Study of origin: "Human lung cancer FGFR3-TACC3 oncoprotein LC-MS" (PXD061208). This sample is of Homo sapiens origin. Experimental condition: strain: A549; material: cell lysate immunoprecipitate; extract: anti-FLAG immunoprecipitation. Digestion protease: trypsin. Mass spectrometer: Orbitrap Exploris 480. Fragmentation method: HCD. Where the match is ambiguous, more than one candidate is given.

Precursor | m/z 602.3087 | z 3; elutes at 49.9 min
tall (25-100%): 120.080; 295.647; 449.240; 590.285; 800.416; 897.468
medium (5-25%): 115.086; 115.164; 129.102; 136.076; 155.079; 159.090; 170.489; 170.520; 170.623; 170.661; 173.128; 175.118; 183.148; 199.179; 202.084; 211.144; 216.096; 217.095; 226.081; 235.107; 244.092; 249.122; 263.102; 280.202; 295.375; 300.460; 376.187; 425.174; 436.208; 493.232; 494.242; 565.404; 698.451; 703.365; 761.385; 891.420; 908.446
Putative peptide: FDLLASNFPPLPGSSSR
Conf.: confident
Alternatives: none in contention
Monoisotopic mass: 1803.9155 Da; Error: -6.2 ppm; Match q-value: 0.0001; Source protein: La-related protein 4 (LARP4, Q71RC2)
Assigned peaks:
120.080	immonium F
155.079	int(PG)
175.118	y1
183.148	int(PL-CO)
211.144	int(PL)
235.107	a2
263.102	b2
295.647	y6^2
376.187	b3
436.208	y4
449.240	y9^2
493.232	y5
590.285	y6
703.365	y7
761.385	b7
800.416	y8
891.420	b8-NH3
897.468	y9
908.446	b8